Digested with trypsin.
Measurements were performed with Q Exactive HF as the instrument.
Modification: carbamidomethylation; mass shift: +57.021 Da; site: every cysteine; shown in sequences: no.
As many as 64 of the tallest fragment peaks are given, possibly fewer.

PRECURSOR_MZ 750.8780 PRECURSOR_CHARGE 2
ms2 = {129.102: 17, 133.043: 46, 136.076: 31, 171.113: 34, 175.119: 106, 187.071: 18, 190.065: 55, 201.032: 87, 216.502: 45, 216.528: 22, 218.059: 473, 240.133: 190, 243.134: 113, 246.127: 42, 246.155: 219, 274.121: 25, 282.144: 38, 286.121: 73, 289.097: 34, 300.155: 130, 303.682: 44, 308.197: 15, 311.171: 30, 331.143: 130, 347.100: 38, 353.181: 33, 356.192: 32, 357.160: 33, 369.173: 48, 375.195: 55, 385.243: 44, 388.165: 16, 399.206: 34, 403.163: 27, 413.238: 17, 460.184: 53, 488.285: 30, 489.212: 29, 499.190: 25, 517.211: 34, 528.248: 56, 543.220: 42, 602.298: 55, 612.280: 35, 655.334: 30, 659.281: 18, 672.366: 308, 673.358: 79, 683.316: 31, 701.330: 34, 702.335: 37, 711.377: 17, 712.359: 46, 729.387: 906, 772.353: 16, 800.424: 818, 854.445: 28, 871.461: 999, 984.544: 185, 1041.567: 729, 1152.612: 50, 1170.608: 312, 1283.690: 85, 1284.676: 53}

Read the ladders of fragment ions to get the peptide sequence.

The precursor is at m/z 750.8780, its charge is 2+, and its neutral mass is 1499.741 Da.

y series read C-terminus first; origin at water plus a proton (19.018):
y1 175.119: +156.101 = R
y2 246.155: +71.036 = A
y3 375.195: +129.040 = E
y4 488.285: +113.090 = L/I
y6 672.366: +184.081 = a gap that fits P + S (order open)
y7 729.387: +57.021 = G
y8 800.424: +71.037 = A
y9 871.461: +71.037 = A
y10 984.544: +113.083 = L/I
y11 1041.567: +57.023 = G
y12 1170.608: +129.041 = E
y13 1283.690: +113.082 = L/I
From the final y ion to the full peptide (MH+): 217.06 = a gap that fits C(+57.02) + G (order open)

b ions, from the N-terminus, starting at a proton (1.007):
b2 218.059: +217.052 = a gap that fits C(+57.02) + G (order open)
b3 331.143: +113.084 = L/I
b4 460.184: +129.041 = E
b5 517.211: +57.027 = G
b7 701.330: +184.119 = a gap that fits A + L/I (order open)

Combined: [217.052 Da]LEGLAAG[184.081 Da]LEAR. These steps give only the mass of each gap. Each L may be isoleucine.

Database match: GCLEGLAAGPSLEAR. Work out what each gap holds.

- GC(+57.02): calculated 217.052, observed 217.052
- PS: calculated 184.085, observed 184.081
Its calculated mass is 1499.740 Da, and the precursor gives 1499.741.

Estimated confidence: near certain
Peak assignments:
133.043: immonium C(cam)
171.113: GL internal
175.119: y1
187.071: EG internal
190.065: a2
218.059: b2
243.134: LE internal
246.127: CL-CO internal
246.155: y2
274.121: CL internal
282.144: LEG-H2O internal
300.155: LEG internal
331.143: b3
356.192: y7-H2O^2+
375.195: y3
403.163: CLE internal
413.238: LEGL internal
460.184: b4
488.285: y4
489.212: a5
517.211: b5
612.280: b6-H2O
655.334: y6-NH3
672.366: y6
683.316: b7-H2O
701.330: b7
711.377: y7-H2O
712.359: y7-NH3
729.387: y7
800.424: y8
871.461: y9
984.544: y10
1041.567: y11
1170.608: y12
1283.690: y13